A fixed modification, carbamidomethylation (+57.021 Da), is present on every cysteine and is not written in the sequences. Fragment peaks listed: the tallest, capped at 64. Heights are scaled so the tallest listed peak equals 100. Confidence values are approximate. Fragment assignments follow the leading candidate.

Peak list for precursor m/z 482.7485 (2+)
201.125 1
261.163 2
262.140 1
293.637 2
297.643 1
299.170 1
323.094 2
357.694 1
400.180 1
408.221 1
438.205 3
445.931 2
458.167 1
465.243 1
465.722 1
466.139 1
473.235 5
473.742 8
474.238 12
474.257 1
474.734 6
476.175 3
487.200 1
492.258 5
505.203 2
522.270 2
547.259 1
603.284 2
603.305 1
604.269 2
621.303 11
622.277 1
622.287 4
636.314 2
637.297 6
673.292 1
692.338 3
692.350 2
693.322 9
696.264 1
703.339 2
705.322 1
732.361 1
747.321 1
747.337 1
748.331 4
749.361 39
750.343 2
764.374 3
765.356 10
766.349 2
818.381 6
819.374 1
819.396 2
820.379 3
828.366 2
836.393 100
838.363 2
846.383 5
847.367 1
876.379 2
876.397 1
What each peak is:
293.64  b6-18^2
473.24  b5
473.74  precursor-18^2
474.24  precursor-17^2
492.26  y4
603.28  y5-18
604.27  b6
621.30  y5
692.34  y6
703.34  b7
749.36  y7
818.38  y8-18
819.37  y8-17
836.39  y8
Interpretation: KSGAEMVSR [firm]
PTMs: none | Chemical formula: C38H69N13O14S | Share of listed intensity explained: 64% | Bonds covered: 7 of 8 | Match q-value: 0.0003 | Protein match: Archaeal histone A (NEF87_003109, A0ABY6HTI7) | Location: 15-23 | Precursor neutral mass: 963.482 Da

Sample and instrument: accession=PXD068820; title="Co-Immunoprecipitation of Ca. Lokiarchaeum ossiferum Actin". Species of origin: Candidatus Lokiarchaeum ossiferum. Conditions of this sample: material: formaldehyde-crosslinked cell lysate; treatment: anti-Lokiactin antibody pull-down; extract: immunoprecipitation, on-bead digest. The digestion used trypsin. Instrument = timsTOF HT.